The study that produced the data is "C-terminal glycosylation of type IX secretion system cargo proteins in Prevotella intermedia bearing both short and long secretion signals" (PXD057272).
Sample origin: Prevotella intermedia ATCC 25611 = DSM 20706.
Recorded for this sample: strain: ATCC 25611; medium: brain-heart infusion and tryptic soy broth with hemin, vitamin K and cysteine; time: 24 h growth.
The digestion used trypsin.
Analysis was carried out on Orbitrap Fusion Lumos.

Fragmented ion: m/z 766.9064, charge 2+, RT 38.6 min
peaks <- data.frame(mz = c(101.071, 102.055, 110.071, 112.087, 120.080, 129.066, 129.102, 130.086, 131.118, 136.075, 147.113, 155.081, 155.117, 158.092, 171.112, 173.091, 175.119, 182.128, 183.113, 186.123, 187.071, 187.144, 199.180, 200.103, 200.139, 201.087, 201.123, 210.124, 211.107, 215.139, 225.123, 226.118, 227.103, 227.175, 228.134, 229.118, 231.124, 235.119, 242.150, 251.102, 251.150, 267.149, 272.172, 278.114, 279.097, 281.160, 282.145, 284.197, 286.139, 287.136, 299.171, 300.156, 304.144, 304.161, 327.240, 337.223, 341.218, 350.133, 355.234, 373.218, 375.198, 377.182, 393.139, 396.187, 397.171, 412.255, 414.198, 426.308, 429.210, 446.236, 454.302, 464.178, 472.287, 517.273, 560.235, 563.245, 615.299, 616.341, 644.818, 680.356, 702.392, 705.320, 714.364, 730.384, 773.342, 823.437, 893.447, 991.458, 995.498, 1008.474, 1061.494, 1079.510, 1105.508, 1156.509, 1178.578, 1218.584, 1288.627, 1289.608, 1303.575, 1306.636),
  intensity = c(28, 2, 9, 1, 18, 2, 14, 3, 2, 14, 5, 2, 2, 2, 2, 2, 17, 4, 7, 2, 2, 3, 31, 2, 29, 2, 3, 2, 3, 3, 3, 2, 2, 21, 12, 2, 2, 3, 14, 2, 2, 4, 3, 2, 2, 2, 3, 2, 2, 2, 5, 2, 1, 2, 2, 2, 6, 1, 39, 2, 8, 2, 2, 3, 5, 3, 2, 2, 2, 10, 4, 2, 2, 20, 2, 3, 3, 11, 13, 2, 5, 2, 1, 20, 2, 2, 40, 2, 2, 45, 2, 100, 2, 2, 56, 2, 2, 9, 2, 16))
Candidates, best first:
* LLQVADYNVAAAER | high
Molecular formula: C67H109N19O22 | Theoretical neutral mass: 1531.7995 Da | Error: -0.8 ppm | Explained intensity: 79% | Backbone bonds with an ion: 12 of 13 | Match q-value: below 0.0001 | From protein: ATP-dependent Clp protease ATP-binding subunit ClpX (clpX, A0A0H5B2X5) | Position in protein: 161-174 | Residues the ladder does not order: none
Annotated peaks: 1079.510 is y10+ | 1178.578 is y11+ | 1008.474 is y9+ | 893.447 is y8+ | 355.234 is b3+ | 199.180 is a2+ | 200.139 is int. QV-CO | 101.071 is imm. Q | 227.175 is b2+ | 517.273 is y5+ | 730.384 is y7+ | 175.119 is y1+ | 1306.636 is y12+ | 242.150 is int. LQ | 136.075 is imm. Y | 644.818 is y12-H2O++ | 228.134 is int. QV | 616.341 is y6+ | 446.236 is y4+ | 1289.608 is y12-NH3+ | 375.198 is y3+ | 341.218 is int. LQV | 299.171 is int. QVA | 454.302 is b4+ | 412.255 is int. LQVA | 426.308 is a4+ | 304.161 is y2+ | 429.210 is y4-NH3+ | 158.092 is y1-NH3+ | 464.178 is int. ADYN | 1288.627 is y12-H2O+ | 278.114 is int. YN | 201.087 is int. AE | 187.071 is int. AD | 393.139 is int. DYN | 286.139 is int. VAD | 414.198 is int. QVAD | 173.091 is int. AE-CO | 1061.494 is y10-H2O+ | 327.240 is a3+ | 171.112 is int. VA | 251.102 is int. DY-CO | 377.182 is int. YNV | 287.136 is y2-NH3+ | 337.223 is b3-H2O+ | 102.055 is imm. E | 279.097 is int. DY | 350.133 is int. ADY | 112.087 is imm. R-NH3